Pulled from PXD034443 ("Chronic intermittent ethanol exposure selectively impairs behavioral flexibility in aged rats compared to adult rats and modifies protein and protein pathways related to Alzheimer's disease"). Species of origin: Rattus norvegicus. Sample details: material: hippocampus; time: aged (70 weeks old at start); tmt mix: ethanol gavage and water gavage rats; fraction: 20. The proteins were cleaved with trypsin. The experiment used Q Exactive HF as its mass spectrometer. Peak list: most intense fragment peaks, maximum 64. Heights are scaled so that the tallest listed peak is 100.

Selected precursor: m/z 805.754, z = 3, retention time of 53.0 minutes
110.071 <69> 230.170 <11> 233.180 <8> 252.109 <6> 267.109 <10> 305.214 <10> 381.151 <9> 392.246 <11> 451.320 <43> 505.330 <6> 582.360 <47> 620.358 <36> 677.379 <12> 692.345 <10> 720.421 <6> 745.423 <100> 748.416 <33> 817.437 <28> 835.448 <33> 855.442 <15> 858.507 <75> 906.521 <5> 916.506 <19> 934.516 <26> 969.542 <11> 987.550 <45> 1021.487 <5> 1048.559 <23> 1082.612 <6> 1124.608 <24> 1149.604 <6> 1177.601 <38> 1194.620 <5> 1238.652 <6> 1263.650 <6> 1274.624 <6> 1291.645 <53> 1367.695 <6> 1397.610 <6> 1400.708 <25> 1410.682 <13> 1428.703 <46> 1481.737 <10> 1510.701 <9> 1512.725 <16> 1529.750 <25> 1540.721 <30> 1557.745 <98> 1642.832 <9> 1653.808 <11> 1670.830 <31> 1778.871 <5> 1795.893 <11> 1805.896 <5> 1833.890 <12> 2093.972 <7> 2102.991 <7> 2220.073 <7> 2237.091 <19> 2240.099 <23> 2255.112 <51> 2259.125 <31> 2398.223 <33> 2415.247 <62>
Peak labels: 110.071 Imm-H, 252.109 int. NH, 267.109 int. HE, 305.214 cleaved tag, 381.151 int. ENH, 392.246 b1, 451.320 y1, 505.330 b2, 582.360 y2, 620.358 b3, 677.379 b4, 720.421 a5, 745.423 y3, 748.416 b5, 817.437 b6-H2O, 835.448 b6, 858.507 y4, 906.521 a7, 916.506 b7-H2O, 934.516 b7, 969.542 y5-H2O, 987.550 y5, 1048.559 b8, 1124.608 y6, 1149.604 a9, 1177.601 b9, 1238.652 y7, 1263.650 a10, 1274.624 b10-NH3, 1291.645 b10, 1367.695 y8, 1400.708 a11, 1410.682 b11-H2O, 1428.703 b11, 1481.737 y9, 1529.750 a12, 1540.721 b12-NH3, 1557.745 b12, 1642.832 a13, 1653.808 b13-NH3, 1670.830 b13, 1778.871 y13-NH3, 1795.893 y13, 1805.896 a14, 1833.890 b14, 2415.247 parent
Top candidate: [TMTpro]-SLDGASVNENHEIYMK[TMTpro], 0.99
PTMs: a TMTpro tag on the N-terminus and a TMTpro tag on K16; Molecular formula: C92[13C]14H169N23[15N]4O34S; Theoretical neutral mass: 2414.2397 Da; Explained intensity: 82%; Bonds covered: 15 of 15; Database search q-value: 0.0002; Organism: Rattus norvegicus; Precursor neutral mass: 2414.240 Da; Residues whose order the peaks leave open: none